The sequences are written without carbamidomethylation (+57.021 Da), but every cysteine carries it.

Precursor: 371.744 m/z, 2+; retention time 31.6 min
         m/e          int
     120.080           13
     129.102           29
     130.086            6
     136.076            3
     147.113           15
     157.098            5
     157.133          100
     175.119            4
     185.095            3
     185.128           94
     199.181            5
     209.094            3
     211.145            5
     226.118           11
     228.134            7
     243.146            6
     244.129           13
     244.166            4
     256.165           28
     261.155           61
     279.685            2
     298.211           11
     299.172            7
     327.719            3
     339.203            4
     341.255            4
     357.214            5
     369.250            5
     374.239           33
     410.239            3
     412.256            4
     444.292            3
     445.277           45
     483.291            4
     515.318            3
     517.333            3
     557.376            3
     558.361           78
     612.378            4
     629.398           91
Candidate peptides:
  IALALNK (0.70)
  LALALNK (0.30)
Measured neutral mass: 741.473 Da
What each peak is for the first candidate:
157.133  a2
185.128  b2
629.398  y6
558.361  y5
261.155  y2
445.277  y4
374.239  y3
129.102  y1-H2O
256.165  internal ALA
147.113  y1
244.129  y2-NH3
298.211  b3
299.172  internal ALN
228.134  internal LN
243.146  y2-H2O
130.086  y1-NH3
369.250  b4
357.214  y3-NH3
341.255  a4
412.256  internal LALN
279.685  y5^2

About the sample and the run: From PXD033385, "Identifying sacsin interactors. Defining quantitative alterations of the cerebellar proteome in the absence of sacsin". Organisms in this study: Homo sapiens and Mus musculus. Recorded for this sample: strain: C57BL/6; material: cerebellum; genotype: Sacs knockout; extract: whole tissue lysate (8 M urea); method: Orbitrap Exploris 480. Proteolysis: trypsin. Ions fragmented via HCD.